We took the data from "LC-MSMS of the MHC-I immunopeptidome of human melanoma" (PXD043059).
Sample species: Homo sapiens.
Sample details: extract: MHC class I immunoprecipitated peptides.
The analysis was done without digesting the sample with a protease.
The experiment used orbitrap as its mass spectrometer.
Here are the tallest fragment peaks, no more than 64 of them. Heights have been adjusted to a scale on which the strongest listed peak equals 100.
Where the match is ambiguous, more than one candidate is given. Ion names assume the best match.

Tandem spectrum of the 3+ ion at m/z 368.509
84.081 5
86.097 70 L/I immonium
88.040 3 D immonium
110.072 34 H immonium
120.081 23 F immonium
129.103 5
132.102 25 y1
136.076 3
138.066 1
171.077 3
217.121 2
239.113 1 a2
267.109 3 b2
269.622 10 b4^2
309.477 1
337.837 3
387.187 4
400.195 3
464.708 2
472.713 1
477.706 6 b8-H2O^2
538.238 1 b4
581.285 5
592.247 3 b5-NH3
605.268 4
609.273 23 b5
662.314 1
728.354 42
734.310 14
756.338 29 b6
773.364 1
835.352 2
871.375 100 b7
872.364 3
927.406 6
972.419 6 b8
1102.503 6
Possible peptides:
#1 HERDAFDTL: 99%
PTMs: none
Elemental formula: C47H70N14O17
Calculated mass: 1102.5043 Da
Explained intensity: 74%
Bond coverage: 6 of 8
Species: Homo sapiens
Measured neutral mass: 1102.505 Da